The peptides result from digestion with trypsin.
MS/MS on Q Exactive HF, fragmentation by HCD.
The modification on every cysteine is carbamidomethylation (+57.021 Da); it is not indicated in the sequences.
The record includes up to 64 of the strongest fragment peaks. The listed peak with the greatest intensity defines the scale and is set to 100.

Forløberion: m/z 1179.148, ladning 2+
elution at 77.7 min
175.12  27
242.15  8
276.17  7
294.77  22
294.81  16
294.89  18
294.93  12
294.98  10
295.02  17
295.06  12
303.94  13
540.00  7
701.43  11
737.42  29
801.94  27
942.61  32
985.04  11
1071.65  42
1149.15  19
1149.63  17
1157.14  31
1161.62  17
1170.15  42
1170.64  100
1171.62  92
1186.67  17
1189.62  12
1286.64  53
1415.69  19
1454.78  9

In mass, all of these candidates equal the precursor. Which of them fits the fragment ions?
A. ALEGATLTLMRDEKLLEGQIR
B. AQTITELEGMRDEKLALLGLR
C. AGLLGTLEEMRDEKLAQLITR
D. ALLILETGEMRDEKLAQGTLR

C; AGLLGTLEEMRDEKLAQLITR. b and y ions matched: 1 for A, 1 for B, 13 for C and 2 for D.

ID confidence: very high, 99%
Assigned peaks: 175.12 (y1); 242.15 (b3); 276.17 (y2); 701.43 (y6); 737.42 (y12^2); 801.94 (y13^2); 942.61 (y8); 985.04 (b18^2); 1071.65 (y9); 1170.15 (precursor-H2O^2); 1170.64 (precursor-NH3^2); 1171.62 (b11); 1186.67 (y10); 1286.64 (b12); 1415.69 (b13)